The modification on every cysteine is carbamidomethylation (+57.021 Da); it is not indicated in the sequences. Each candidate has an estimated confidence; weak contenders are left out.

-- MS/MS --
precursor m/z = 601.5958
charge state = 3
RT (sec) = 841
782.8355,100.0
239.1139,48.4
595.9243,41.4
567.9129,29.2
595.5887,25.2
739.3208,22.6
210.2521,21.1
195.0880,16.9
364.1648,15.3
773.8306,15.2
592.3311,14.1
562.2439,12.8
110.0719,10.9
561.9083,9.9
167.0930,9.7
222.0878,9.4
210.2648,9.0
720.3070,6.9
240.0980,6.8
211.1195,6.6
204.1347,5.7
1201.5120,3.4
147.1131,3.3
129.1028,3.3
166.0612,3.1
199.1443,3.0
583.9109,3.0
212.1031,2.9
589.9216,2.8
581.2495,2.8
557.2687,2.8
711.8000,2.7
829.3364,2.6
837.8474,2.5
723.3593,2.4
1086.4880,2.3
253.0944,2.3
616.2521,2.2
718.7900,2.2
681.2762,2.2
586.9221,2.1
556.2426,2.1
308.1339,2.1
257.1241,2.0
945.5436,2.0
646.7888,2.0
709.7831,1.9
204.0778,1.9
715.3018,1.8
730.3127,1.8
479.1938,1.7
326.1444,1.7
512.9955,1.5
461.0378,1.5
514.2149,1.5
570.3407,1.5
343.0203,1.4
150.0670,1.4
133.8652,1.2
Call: THSGERPYVCHDCGK (99%)
Formula: C73H111N25O25S2 | Calculated mass: 1801.7624 Da | Precursor error: +1.7 ppm | Intensity explained: 68% | Bond coverage: 8 of 14 | Protein: Zinc finger protein 12 (ZNF12, P17014) | Protein positions: 374-388
Interpreted peaks:
mz,ion
782.8355,y13++
239.1139,b2+
595.9243,p-NH3+++
567.9129,y14+++
595.5887,p-H2O+++
739.3208,y12++
364.1648,y3+
773.8306,y13-H2O++
110.0719,H immonium
720.3070,b12++
240.0980,y4++
211.1195,a2+
204.1347,y2+
147.1131,y1+
129.1028,y1-H2O+
711.8000,b12-NH3++
253.0944,internal-HD
616.2521,y5+
308.1339,b3-H2O+
730.3127,y12-H2O++
479.1938,y4+
326.1444,b3+

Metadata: Material from Homo sapiens was analysed. Protease: trypsin. Fragmentation was carried out by HCD.